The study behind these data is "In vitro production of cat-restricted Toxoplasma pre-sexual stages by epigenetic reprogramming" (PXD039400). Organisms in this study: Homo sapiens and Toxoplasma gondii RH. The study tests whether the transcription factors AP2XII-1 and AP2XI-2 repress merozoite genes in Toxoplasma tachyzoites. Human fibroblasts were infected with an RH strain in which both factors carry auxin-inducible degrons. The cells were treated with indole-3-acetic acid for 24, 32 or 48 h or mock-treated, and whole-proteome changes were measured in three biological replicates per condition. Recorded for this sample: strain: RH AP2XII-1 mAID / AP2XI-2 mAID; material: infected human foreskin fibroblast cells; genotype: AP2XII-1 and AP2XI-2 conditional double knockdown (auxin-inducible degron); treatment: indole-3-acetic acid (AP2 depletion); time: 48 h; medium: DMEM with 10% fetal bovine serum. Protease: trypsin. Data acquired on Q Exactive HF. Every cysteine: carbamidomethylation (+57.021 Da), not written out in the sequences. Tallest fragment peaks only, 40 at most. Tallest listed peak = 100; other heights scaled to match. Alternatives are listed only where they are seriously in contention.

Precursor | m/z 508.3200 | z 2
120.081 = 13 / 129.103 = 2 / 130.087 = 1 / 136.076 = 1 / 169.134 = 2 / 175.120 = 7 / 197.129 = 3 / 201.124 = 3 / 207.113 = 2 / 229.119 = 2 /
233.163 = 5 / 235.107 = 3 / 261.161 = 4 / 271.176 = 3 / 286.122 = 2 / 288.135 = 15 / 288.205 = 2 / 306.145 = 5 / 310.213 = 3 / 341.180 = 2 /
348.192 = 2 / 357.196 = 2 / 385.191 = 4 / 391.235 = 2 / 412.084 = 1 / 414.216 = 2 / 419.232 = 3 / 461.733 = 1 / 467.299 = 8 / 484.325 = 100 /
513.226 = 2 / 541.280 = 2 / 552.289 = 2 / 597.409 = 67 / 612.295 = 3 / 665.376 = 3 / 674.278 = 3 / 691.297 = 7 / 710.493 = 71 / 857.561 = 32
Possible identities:
1) ASFLLPVLR: 99%
Elemental formula: C49H82N12O11; Calculated monoisotopic mass: 1014.6226 Da; Error: +2.8 ppm; Intensity explained: 87%; Bond coverage: 6 of 8; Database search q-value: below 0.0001; Source protein: Adaptin n terminal region domain-containing protein (BN1205_093510, B6KA26); Measured neutral mass: 1014.625 Da; Order not fixed by the main ion series: A1-S2, P6-V7
Ion assignments: 120.08 imm F | 169.13 internal-PV-CO | 175.12 y1 | 197.13 internal-PV | 207.11 internal-SF-CO | 235.11 internal-SF | 261.16 internal-FL | 271.18 y2-NH3 | 288.14 b3-H2O | 288.21 y2 | 306.15 b3 | 310.21 internal-LPV | 348.19 internal-SFL | 391.24 a4 | 419.23 b4 | 467.30 y4-NH3 | 484.33 y4 | 597.41 y5 | 710.49 y6 | 857.56 y7